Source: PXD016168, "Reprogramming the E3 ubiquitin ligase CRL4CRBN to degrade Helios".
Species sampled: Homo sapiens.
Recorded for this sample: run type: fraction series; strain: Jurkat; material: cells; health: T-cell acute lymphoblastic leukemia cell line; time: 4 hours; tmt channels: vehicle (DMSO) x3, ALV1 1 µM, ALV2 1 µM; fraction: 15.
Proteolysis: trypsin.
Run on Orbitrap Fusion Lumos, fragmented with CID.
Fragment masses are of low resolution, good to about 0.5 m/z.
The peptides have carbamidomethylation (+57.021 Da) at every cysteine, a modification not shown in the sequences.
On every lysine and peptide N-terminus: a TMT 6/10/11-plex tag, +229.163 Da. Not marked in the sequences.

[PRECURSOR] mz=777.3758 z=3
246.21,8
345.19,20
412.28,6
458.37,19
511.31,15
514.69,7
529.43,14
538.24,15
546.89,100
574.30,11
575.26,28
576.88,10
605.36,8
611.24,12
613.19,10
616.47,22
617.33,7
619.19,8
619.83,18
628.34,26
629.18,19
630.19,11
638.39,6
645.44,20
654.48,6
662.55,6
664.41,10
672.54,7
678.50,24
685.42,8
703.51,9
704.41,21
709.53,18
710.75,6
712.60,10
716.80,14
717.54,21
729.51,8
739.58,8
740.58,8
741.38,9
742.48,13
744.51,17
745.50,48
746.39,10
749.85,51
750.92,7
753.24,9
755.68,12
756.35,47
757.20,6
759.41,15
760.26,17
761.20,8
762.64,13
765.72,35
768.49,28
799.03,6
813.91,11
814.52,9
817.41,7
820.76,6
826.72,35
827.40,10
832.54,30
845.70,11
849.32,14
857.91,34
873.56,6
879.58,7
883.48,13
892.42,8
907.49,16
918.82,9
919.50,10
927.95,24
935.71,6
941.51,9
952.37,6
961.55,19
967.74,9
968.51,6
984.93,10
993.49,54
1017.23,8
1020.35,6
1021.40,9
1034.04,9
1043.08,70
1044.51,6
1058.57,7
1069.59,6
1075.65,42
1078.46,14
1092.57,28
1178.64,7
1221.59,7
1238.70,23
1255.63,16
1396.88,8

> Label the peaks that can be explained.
[(246.21, "y_2"), (345.19, "y_3"), (458.37, "y_4"), (529.43, "y_5"), (616.47, "y_6"), (717.54, "y_7"), (832.54, "y_8"), (961.55, "y_9"), (1075.65, "y_10"), (1238.70, "y_11"), (712.60, "y_13^2"), (605.36, "b_3"), (907.49, "b_6"), (1092.57, "b_8"), (546.89, "b_8^2"), (1255.63, "b_9"), (628.34, "b_9^2"), (685.42, "b_10^2"), (749.85, "b_11^2"), (857.91, "b_13^2"), (993.49, "b_16^2"), (1043.08, "b_17^2"), (814.52, "y_8-H2O"), (1058.57, "y_10-NH3"), (892.42, "b_14-H2O^2"), (927.95, "b_15-H2O^2"), (1034.04, "b_17-H2O^2"), (1069.59, "b_18-H2O^2"), (664.41, "a_4"), (879.58, "a_6"), (617.33, "y_6 iso1")]

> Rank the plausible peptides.
IM[+15.9949]DSSQNAYNEDTSALVAR, probability 99%

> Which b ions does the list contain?
b3, b6, b8, b9, b10, b11, b13, b16 and b17.

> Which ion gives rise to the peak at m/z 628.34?
m/z 628.34, ion b_9^2, the first 9 residues (IMDSSQNAY), charge 2+.

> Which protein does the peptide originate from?
DNA replication complex GINS protein PSF3 (GINS3, Q9BRX5), residues 149 to 167.